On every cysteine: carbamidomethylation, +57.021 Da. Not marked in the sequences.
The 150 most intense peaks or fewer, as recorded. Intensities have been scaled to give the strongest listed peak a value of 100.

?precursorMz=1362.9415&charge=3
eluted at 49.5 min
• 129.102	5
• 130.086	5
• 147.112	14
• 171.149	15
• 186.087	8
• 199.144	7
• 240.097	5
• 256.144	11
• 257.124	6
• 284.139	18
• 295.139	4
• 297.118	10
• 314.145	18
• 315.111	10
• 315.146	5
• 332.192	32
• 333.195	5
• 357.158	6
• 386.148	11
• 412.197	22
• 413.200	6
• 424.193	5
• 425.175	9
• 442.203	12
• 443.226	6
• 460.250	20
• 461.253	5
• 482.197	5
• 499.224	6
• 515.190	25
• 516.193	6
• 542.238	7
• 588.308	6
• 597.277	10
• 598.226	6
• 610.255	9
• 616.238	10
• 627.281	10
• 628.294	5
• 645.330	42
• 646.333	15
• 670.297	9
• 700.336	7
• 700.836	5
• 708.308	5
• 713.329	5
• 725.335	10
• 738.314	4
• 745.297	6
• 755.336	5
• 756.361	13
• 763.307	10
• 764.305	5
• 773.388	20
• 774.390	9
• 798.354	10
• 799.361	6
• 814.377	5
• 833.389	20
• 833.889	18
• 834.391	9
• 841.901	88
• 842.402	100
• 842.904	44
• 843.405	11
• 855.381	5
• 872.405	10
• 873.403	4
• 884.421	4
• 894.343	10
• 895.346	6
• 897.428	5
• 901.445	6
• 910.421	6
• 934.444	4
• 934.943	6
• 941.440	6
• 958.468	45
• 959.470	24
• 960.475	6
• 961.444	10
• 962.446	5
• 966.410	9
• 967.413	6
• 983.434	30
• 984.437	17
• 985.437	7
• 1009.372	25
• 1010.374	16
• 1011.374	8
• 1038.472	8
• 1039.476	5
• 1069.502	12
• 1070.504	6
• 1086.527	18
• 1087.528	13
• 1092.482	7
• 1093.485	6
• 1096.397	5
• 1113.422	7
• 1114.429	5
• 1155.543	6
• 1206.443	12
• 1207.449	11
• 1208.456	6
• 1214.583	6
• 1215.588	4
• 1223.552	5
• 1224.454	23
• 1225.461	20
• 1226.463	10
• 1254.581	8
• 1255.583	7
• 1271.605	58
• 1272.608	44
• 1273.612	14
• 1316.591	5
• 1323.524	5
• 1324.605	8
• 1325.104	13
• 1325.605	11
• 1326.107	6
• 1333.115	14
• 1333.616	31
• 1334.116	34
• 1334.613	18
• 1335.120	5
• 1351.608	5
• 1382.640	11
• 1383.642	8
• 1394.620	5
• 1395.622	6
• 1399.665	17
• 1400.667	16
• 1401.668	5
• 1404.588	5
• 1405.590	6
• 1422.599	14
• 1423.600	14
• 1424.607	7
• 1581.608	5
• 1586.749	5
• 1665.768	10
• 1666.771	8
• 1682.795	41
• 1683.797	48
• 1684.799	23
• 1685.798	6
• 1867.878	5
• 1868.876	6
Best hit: VVPGCAETFMDSQPMQGQQQGQPWQGQQGQQGQQGQK (prob. 0.99)
Modifications: only the fixed ones; Elemental formula: C169H260N54O59S3; Monoisotopic mass: 4085.8167 Da; Precursor error: -3.4 ppm; Matched intensity: 76%; Backbone bonds with an ion: 20 of 36; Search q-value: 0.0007; From protein: 11S globulin (DARMORV10_A01P09420.1, A0A816XM00); Taxon: Brassica napus; Residues the ladder does not order: P3-E7, D11-Q13, P14-Q20, G21-Q22, P23-W24, G35-Q36
Labelled peaks: y1 147.11; y3 332.19; y4 460.25; y5 588.31; y6 645.33; y7 773.39; y8 901.45; y9 958.47; y10 1086.53; y11 1214.58; y12 1271.61; y13 1399.67; y13^2 700.34; y15 1682.80; y15^2 841.90; y17 1867.88; y17^2 934.44; y24^2 1333.12; b2 199.14; b7 713.33; b8 814.38; b9 961.44; b10 1092.48; b13 1422.60; y1-18 129.10; y1-17 130.09; y4-17 443.23; y7-17 756.36; y8-17 884.42; y9-17 941.44; y10-17 1069.50; y12-17 1254.58; y13-17 1382.64; y15-17 1665.77; y15-17^2 833.39; y24-17^2 1324.61; b13-18 1404.59; a2 171.15; internal QG 186.09; internal PW-28 256.14; internal QQ 257.12; internal PW 284.14; internal QGQ 314.15; internal PGC 315.11; internal WQ 315.15; internal QPM 357.16; internal PGCA 386.15; internal QPW 412.20; internal QGQQ 442.20; internal PGCAE 515.19; internal PMQGQ 542.24; internal PWQGQ 597.28; internal PGCAET 616.24; internal PMQGQQ 670.30; internal PWQGQQ 725.34; y3 M+1 333.20; internal QPW M+1 413.20; y4 M+1 461.25; internal PGCAE M+1 516.19; y6 M+1 646.33; y13^2 M+1 700.84; y7 M+1 774.39; y15-17^2 M+1 833.89; y15-17^2 M+2 834.39; y15^2 M+1 842.40; y15^2 M+2 842.90; y15^2 M+3 843.41; y17^2 M+1 934.94; y9 M+1 959.47; y9 M+2 960.48; b9 M+1 962.45; y10-17 M+1 1070.50; y10 M+1 1087.53; b10 M+1 1093.49; y11 M+1 1215.59; y12-17 M+1 1255.58; y12 M+1 1272.61; y12 M+2 1273.61; y24-17^2 M+1 1325.10; y24-17^2 M+2 1325.61; y24-17^2 M+3 1326.11; y24^2 M+1 1333.62; y24^2 M+2 1334.12; y24^2 M+3 1334.61; y13-17 M+1 1383.64; y13 M+1 1400.67; y13 M+2 1401.67; b13-18 M+1 1405.59; b13 M+1 1423.60; b13 M+2 1424.61; y15-17 M+1 1666.77; y15 M+1 1683.80; y15 M+2 1684.80; y15 M+3 1685.80; y17 M+1 1868.88

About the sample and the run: The study tests bulk oilseed protein isolates from rapeseed, cottonseed and soybean as cheap replacements for recombinant albumin in serum-free media for bovine muscle stem cells. The isolates were characterized by shotgun proteomics to relate their protein composition to their function in culture. The sample: organism: Brassica napus; material: rapeseed protein isolate; extract: alkaline extraction, acid precipitation, soluble at pH 7.2, ultrafiltration 3 kDa. Peptides were produced with trypsin as the protease. Measured on Orbitrap Exploris 480 (HCD).